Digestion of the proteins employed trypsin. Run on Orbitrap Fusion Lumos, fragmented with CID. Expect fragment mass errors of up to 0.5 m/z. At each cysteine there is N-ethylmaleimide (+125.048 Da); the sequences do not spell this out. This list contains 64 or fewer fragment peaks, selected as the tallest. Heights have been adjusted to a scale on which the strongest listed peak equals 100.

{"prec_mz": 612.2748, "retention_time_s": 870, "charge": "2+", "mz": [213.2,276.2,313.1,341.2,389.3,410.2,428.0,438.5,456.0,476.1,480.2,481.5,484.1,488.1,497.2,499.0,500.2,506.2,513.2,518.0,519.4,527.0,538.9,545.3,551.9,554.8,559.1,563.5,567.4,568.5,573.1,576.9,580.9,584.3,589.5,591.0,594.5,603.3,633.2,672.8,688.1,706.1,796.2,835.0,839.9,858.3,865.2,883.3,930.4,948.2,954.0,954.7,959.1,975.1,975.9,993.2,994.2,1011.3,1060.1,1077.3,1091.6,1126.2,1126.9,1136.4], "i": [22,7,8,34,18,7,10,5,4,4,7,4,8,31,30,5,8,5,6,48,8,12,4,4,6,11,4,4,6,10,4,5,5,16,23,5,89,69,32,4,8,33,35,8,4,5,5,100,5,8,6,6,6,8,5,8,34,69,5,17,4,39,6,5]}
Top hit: PDQSYDELEK (0.99)
Mods: none
Molecular formula: C52H78N12O22
Theoretical neutral mass: 1222.5354 Da
Share of listed intensity explained: 64%
Measured neutral mass: 1222.535 Da
Residues whose order the peaks leave open: none
Peak labels:
883.3 y7
603.3 precursor-H2O²⁺
1011.3 y8
518.0 y4
1126.2 y9
796.2 y6
341.2 b3
706.1 b6
633.2 y5
497.2 y8-H2O²⁺
213.2 b2
389.3 y3
1077.3 b9
554.8 y9-H2O²⁺
428.0 b4
835.0 b7
500.2 y4-H2O
948.2 b8
313.1 a3
993.2 y8-H2O
688.1 b6-H2O
276.2 y2
410.2 b4-H2O
591.0 b5
506.2 y8²⁺
865.2 y7-H2O
563.5 y9²⁺
573.1 b5-H2O